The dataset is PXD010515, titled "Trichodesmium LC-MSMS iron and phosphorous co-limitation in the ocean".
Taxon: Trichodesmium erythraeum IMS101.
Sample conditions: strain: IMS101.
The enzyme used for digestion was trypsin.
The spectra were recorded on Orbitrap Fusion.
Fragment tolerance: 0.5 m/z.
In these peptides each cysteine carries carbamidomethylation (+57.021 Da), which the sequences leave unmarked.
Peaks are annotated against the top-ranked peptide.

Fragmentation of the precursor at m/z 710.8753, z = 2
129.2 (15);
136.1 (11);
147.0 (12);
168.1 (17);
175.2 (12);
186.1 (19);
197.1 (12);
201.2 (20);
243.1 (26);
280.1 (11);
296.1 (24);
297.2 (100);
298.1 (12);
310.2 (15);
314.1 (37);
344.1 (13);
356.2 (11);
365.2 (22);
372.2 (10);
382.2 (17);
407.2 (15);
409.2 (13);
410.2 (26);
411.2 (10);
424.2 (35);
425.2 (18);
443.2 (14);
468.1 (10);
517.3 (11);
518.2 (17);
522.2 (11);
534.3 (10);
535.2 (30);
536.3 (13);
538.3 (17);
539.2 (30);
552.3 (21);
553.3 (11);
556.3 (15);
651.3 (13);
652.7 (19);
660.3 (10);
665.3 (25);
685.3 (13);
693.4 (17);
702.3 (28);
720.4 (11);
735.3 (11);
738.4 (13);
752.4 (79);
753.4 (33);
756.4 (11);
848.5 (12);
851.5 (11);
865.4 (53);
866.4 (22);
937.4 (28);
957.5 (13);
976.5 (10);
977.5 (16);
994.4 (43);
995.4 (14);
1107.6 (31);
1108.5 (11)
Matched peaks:
y1 147.0
y2 310.2
y3 424.2
y4 552.3
y5 665.3
y6 752.4
y7 865.4
y8 994.4
y9 1107.6
b2 186.1
b3 314.1
b5 556.3
b7 756.4
y1-18 129.2
y3-17 407.2
y4-18 534.3
y4-17 535.2
y6-17 735.3
y7-17 848.5
y8-18 976.5
y8-17 977.5
b2-18 168.1
b3-18 296.1
b3-17 297.2
b4-18 409.2
b4-17 410.2
b5-18 538.3
b5-17 539.2
b6-18 651.3
b7-18 738.4
b8-18 851.5
immonium Y 136.1
b4-17 M+1 411.2
y4-17 M+1 536.3
y6 M+1 753.4
y7 M+1 866.4
y8 M+1 995.4
y9 M+1 1108.5
First choice: QGQLELSLQNYK
Confidence: 0.99
Could also be: -
Formula: C62H101N17O21; Error: +0.2 ppm; Backbone bonds with an ion: 10 of 11; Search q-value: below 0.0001; Protein: Glycosyl transferase, family 2 (Tery_2707, Q111C8); Residues: 462-473; Protein's organism: Trichodesmium erythraeum